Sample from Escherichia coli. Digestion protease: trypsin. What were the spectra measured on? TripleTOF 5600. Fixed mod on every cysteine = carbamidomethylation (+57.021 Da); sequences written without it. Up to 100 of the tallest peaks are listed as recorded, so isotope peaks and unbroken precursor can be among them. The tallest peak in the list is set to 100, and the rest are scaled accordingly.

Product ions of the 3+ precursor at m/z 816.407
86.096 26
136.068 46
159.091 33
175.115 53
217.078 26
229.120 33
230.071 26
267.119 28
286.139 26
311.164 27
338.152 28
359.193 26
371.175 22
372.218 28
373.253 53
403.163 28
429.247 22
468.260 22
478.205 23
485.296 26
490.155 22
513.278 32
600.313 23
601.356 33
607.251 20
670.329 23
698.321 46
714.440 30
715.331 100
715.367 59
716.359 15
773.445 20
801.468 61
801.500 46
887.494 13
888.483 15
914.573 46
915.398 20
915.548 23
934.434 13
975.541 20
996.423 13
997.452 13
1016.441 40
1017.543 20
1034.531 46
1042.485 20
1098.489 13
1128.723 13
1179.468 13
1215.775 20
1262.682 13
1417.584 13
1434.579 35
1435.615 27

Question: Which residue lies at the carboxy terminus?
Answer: R = arginine.

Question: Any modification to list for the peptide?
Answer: No modification to report.

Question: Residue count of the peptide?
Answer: 21 residues.

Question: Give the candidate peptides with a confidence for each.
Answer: RENLSDWDTDSDVLSLLDVVR
Probability: 0.99

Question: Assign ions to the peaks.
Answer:
mz,ion
715.331,b6
801.468,y7
175.115,y1
373.253,y3
698.321,b6-NH3
914.573,y8
1016.441,b8
1434.579,b12
159.091,imm W
601.356,y5
513.278,b4
714.440,y6
86.096,imm L/I
600.313,b5
915.398,b16-NH3²⁺

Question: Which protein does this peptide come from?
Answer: NAD-dependent malic enzyme (maeA, P26616), residues 359 to 379.

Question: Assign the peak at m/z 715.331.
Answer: The signal at m/z 715.331 is annotated b6: the first 6 residues (RENLSD), charge 1+.

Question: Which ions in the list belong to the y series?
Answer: y1, y3, y5, y6, y7 and y8.

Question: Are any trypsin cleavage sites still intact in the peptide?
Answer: 1: after R1.